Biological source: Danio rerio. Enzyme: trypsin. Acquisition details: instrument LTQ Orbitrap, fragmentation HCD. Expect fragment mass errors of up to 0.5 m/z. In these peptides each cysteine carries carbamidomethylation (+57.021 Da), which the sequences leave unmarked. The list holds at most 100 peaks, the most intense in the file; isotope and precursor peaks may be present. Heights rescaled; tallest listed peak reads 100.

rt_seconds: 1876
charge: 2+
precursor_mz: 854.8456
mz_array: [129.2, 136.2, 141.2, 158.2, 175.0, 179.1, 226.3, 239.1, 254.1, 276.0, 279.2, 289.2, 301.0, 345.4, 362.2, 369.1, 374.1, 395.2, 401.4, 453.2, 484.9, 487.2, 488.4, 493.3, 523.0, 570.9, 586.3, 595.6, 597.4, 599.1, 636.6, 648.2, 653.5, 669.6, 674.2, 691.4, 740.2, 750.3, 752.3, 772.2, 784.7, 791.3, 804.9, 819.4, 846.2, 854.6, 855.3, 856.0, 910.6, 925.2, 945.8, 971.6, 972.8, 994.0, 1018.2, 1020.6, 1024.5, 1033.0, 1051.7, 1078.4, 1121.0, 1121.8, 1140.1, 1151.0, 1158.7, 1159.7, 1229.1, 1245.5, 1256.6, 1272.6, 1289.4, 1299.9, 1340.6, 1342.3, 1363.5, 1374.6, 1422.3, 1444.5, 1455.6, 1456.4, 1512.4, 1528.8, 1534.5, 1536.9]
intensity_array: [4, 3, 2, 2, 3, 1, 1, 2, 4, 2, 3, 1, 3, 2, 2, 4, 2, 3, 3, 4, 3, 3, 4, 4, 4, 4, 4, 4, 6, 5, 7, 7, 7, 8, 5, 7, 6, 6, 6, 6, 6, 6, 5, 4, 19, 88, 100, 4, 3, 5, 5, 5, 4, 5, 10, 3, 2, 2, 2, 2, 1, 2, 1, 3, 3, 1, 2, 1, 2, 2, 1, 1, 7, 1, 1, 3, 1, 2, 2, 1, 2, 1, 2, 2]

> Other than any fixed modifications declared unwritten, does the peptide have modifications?
The answer is no.

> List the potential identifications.
RPDGEGCMDLNECR, probability 0.99

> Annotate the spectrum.
a1 = 129.2 | y1 = 175.0 | a2 = 226.3 | b2 = 254.1 | b3 = 369.1 | y5 = 691.4 | b7 = 772.2 | p-H2O++ = 846.2 | b9 = 1018.2 | b11 = 1245.5 | y11 = 1340.6 | b12 = 1374.6 | y12 = 1455.6 | y12 isotope = 1456.4 | b13 = 1534.5

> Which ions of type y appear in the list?
y1, y5, y11 and y12.

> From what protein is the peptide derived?
Fibrillin-2b isoform X2 (fbn2b, A0AC58IF03), residues 2290 to 2303; the same sequence is also encoded elsewhere (other genes: 1).

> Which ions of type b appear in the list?
b2, b3, b7, b9, b11, b12 and b13.

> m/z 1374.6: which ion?
The ion at m/z 1374.6 is b12, corresponding to the first 12 residues (RPDGEGCMDLNE), charge 1+.